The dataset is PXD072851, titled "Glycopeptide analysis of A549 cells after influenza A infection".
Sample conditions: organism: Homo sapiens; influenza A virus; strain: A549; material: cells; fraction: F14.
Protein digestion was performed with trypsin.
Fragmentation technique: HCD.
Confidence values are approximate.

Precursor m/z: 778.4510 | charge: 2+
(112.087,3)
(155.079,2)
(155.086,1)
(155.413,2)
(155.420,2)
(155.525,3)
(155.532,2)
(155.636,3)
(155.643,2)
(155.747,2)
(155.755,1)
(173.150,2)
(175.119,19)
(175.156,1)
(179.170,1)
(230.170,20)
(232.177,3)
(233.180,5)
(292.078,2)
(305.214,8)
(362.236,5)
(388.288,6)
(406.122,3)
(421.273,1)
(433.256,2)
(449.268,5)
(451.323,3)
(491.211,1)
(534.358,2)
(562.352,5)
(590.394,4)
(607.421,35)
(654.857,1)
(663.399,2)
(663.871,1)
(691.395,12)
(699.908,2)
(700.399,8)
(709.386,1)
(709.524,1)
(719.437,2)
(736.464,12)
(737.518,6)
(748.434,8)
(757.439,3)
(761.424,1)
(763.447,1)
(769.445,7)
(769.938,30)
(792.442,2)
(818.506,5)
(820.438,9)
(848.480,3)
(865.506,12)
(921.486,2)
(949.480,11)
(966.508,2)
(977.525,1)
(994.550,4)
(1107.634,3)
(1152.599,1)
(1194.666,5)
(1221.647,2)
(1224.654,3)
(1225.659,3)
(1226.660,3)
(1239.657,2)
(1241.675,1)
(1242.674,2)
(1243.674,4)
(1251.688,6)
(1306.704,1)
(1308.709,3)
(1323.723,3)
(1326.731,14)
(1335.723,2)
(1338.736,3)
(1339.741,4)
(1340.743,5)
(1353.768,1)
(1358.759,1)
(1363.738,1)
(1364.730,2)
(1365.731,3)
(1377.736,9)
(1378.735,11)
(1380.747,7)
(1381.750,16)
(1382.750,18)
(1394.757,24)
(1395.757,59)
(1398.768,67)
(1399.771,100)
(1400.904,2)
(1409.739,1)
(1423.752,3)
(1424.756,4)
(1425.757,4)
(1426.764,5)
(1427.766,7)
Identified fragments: imm. R-NH3 at 112.087, y_1 at 175.119, whole tag at 305.214, b_1 at 362.236, a_2 at 421.273, y_4²⁺ at 433.256, b_2 at 449.268, a_3 at 534.358, b_3 at 562.352, y_2-NH3 at 590.394, y_2 at 607.421, a_4 at 663.399, b_4 at 691.395, y_3-NH3 at 719.437, y_3 at 736.464, p-H2O²⁺ at 769.445, p-NH3²⁺ at 769.938, a_5 at 792.442, b_5 at 820.438, y_4-NH3 at 848.480, y_4 at 865.506, a_6 at 921.486, b_6 at 949.480, y_5-NH3 at 977.525, y_5 at 994.550, y_6 at 1107.634, y_7 at 1194.666
Interpretation: (+304.21)-GSLEEEK(+304.21)R [99%]
Modifications: a TMTpro tag on the N-terminus and a TMTpro tag on K7 | Calculated monoisotopic mass: 1554.8863 Da | Mass error: +0.8 ppm | Intensity explained: 28% | Protein match: Nuclear mitotic apparatus protein 1 (NUMA1, Q14980) | Protein positions: 716-723 | Protein's organism: Homo sapiens | Observed mass: 1554.887 Da